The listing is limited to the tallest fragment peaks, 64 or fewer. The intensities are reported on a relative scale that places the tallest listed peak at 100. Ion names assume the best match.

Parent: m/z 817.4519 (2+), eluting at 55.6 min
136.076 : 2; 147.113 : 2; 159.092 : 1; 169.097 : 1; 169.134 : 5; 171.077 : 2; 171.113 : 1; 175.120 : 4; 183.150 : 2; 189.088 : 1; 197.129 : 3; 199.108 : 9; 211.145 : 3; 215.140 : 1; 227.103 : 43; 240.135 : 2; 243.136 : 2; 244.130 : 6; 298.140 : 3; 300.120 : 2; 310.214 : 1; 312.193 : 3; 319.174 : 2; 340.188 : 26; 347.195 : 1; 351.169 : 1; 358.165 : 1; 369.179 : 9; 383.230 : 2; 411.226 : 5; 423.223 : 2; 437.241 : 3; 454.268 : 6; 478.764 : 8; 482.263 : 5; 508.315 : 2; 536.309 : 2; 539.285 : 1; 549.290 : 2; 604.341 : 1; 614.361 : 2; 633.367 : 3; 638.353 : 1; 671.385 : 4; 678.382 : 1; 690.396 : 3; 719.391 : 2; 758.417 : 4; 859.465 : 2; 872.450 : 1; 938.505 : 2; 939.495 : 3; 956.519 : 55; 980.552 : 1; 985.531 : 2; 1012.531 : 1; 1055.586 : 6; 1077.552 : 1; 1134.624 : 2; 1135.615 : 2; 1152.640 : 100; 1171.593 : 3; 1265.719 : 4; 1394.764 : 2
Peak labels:
m/z 175.120: y1 +R
m/z 319.174: y3 +GS
m/z 614.361: y6 +PVV
m/z 671.385: y7 +G
m/z 758.417: y8 +S
m/z 859.465: y9 +T
m/z 956.519: y10 +P
m/z 478.764: y10^2+
m/z 1055.586: y11 +V
m/z 1152.640: y12 +P
m/z 1265.719: y13 +L
m/z 633.367: y13^2+
m/z 1394.764: y14 +E
m/z 240.135: b3 +AAP
m/z 369.179: b4 +E
m/z 482.263: b5 +L
m/z 678.382: b7 +PV
m/z 938.505: y10-H2O
m/z 939.495: y10-NH3
m/z 1134.624: y12-H2O
m/z 1135.615: y12-NH3
m/z 351.169: b4-H2O
m/z 454.268: a5
m/z 169.097: internal-AP
m/z 169.134: internal-PV-CO
m/z 171.077: internal-TS-H2O
m/z 171.113: internal-PT-CO
m/z 183.150: internal-LP-CO
m/z 189.088: internal-TS
m/z 197.129: internal-PV
m/z 199.108: internal-PT
m/z 211.145: internal-LP
m/z 215.140: internal-EL-CO
m/z 227.103: internal-PE
m/z 243.136: internal-EL
m/z 244.130: internal-VGS
m/z 298.140: internal-APE
m/z 310.214: internal-LPV
m/z 340.188: internal-PEL
m/z 411.226: internal-APEL
m/z 437.241: internal-PELP
m/z 536.309: internal-PELPV
m/z 539.285: internal-PVPTSG
Call: AAPELPVPTSGPVVGSR
Chance of being right: 99%
PTMs: none
Explained intensity: 90%
Bonds covered: 11 of 16
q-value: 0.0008
Protein match: Vacuolar proton pump subunit B (ATP6V1B2, A0A6J2DJD3)
Position in protein: 13-29
Cleavage: one end was not made by the enzyme
Stretches of unproven order: A1-P3, P12-V14, G15-S16

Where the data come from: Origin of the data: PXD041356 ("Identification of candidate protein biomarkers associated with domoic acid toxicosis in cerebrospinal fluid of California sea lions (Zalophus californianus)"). The analysed material came from Zalophus californianus. The sample: material: cerebrospinal fluid; setting: stranded animals in rehabilitation, collected post-mortem. Peptides were generated by digestion with trypsin. The instrument was Orbitrap Fusion Lumos.